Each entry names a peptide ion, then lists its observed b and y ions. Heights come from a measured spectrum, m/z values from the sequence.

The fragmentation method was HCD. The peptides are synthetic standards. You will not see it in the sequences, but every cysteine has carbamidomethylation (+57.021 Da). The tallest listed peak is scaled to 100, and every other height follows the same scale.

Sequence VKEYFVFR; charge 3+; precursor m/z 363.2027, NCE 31
175.119	34	y1
228.171	6	b2
322.187	100	y2
357.213	6	b3
421.256	72	y3
494.766	3	y7++
520.277	7	b4
667.345	5	b5
731.388	9	y5
860.430	6	y6

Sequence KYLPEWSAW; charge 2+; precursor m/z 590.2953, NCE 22
205.097	77	y1
276.134	23	y2
292.166	3	b2
363.166	8	y3
405.250	58	b3
409.216	1	b6++
452.732	2	b7++
488.250	2	b8++
502.302	2	b4
549.246	6	y4
631.345	10	b5
678.288	2	y5
775.341	72	y6
817.424	21	b6
888.425	5	y7
904.456	25	b7
975.493	100	b8

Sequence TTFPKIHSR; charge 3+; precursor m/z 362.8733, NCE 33
175.119	35	y1
200.109	7	y3++
203.103	11	b2
256.651	4	y4++
262.151	23	y2
320.698	20	y5++
369.224	81	y6++
399.210	63	y3
442.759	13	y7++
493.283	2	y8++
512.294	100	y4
640.389	67	y5
737.442	52	y6

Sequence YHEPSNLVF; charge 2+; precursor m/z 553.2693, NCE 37
166.086	45	y1
264.116	1	b4++
265.155	14	y2
301.130	44	b2
364.654	3	b6++
421.196	5	b7++
430.172	100	b3
527.225	2	b4
614.257	8	b5
728.300	88	b6
841.384	61	b7
940.452	3	b8

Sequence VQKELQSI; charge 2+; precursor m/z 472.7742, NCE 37
132.102	100	y1
219.134	97	y2
228.134	62	b2
299.682	4	b5++
347.193	10	y3
356.229	9	b3
460.277	4	y4
485.272	37	b4
598.356	17	b5
717.414	46	y6
726.414	5	b6
813.446	2	b7
845.473	9	y7

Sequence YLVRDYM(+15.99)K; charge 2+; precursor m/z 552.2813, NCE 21
147.113	27	y1
277.155	26	b2
294.148	5	y2
414.208	10	y6++
457.212	88	y3
479.229	18	b7++
532.324	4	b4
647.351	100	b5
728.340	5	y5
810.414	21	b6
827.408	33	y6
957.450	59	b7

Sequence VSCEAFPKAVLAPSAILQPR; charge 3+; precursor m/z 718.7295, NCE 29
175.119	1	y1
187.108	4	b2
272.172	10	y2
313.703	1	y5++
347.138	2	b3
400.230	11	y3
441.264	72	y8++
460.221	1	b8++
476.181	3	b4
476.782	6	y9++
495.739	7	b9++
513.314	26	y4
545.273	3	b10++
547.218	7	b5
601.816	2	b11++
626.398	20	y5
637.334	2	b12++
682.425	1	y13++
685.860	1	b13++
694.286	11	b6
697.436	21	y6
729.376	2	b14++
730.951	6	y14++
784.468	29	y7
791.339	1	b7
804.485	3	y15++
840.004	2	y16++
881.520	100	y8
904.525	2	y17++
919.434	1	b8
952.557	16	y9
984.540	3	y18++
990.471	8	b9
1028.056	3	y19++
1065.641	7	y10
1089.540	10	b10
1164.710	2	y11
1202.624	6	b11
1235.747	2	y12
1273.661	10	b12
1460.895	1	y14

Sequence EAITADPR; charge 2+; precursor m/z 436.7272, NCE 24
175.119	7	y1
201.087	17	b2
272.172	100	y2
280.145	7	y5++
314.171	3	b3
336.687	4	y6++
387.199	8	y3
458.236	11	y4
559.283	42	y5
672.367	13	y6

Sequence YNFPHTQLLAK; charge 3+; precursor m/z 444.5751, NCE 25
147.113	12	y1
166.121	1	y3++
218.150	11	y2
222.663	1	y4++
278.114	29	b2
330.150	2	b5++
331.234	5	y3
337.216	1	y6++
380.674	1	b6++
405.745	64	y7++
425.182	2	b3
444.318	7	y4
444.704	1	b7++
454.272	100	y8++
501.246	1	b8++
522.235	1	b4
527.806	50	y9++
557.788	1	b9++
572.377	4	y5
584.827	49	y10++
659.294	1	b5
673.424	13	y6
760.341	1	b6
810.483	8	y7
888.400	1	b7
907.536	19	y8
1001.484	2	b8
1114.568	1	b9

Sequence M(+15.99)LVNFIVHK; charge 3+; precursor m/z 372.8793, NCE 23
147.113	7	y1
192.124	11	y3++
248.666	7	y4++
261.127	7	b2
284.172	24	y2
322.200	10	y5++
360.195	8	b3
379.221	15	y6++
383.240	100	y3
428.756	31	y7++
474.238	13	b4
485.298	10	y8++
496.324	22	y4
621.307	31	b5
643.393	12	y5
757.436	11	y6

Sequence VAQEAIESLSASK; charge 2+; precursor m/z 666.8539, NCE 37
147.113	24	y1
171.113	53	b2
234.145	54	y2
299.171	39	b3
305.182	43	y3
392.214	100	y4
417.732	1	y8++
428.214	15	b4
499.251	9	b5
505.298	29	y5
592.330	73	y6
612.335	2	b6
721.373	90	y7
741.378	1	b7
834.457	52	y8
905.494	56	y9
1034.536	39	y10
1162.595	5	y11
1233.632	5	y12

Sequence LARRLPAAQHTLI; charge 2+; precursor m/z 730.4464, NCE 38
132.102	5	y1
185.128	6	b2
341.230	10	b3
425.275	15	b8++
489.304	26	b9++
497.331	9	b4
557.833	29	b10++
608.357	20	b11++
664.899	22	b12++
673.904	100	y12++
778.505	7	b7
849.542	17	b8
977.600	17	b9